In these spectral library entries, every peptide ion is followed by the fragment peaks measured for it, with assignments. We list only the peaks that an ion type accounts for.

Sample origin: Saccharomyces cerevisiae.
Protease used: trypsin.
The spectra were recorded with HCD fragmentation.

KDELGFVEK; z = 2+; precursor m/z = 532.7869
• 101.11|11% "a1"
• 102.06|20% "Imm-E"
• 120.08|70% "Imm-F"
• 129.10|100% "y1-H2O"
• 130.09|37% "y1-NH3"
• 147.11|53% "y1"
• 226.12|8% "b2-H2O"
• 227.10|10% "b2-NH3"
• 235.12|21% "b4-NH3^2+"
• 244.13|9% "b2"
• 258.15|24% "y2-H2O"
• 276.16|23% "y2"
• 375.23|12% "y3"
• 415.18|9% "internal DELG"
• 447.23|6% "internal ELGF"
• 523.78|6% "precursor-H2O^2+"
• 524.28|20% "precursor-NH3^2+"
• 579.31|26% "y5"
• 690.35|23% "b6"
• 692.40|17% "y6"
• 789.42|13% "b7"
• 821.44|17% "y7"
• 936.47|55% "y8"
Conf.: 99%

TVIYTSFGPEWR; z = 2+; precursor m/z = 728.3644
• 120.08|26% "Imm-F"
• 136.08|35% "Imm-Y"
• 158.09|98% "y1-NH3"
• 173.13|91% "a2"
• 175.12|16% "y1"
• 201.12|100% "b2"
• 314.21|18% "b3"
• 361.20|21% "y2"
• 587.30|11% "y4"
• 644.32|36% "y5"
• 791.39|26% "y6"
• 878.42|42% "y7"
• 979.46|72% "y8"
• 1142.53|70% "y9"
• 1255.62|36% "y10"
Conf.: 90%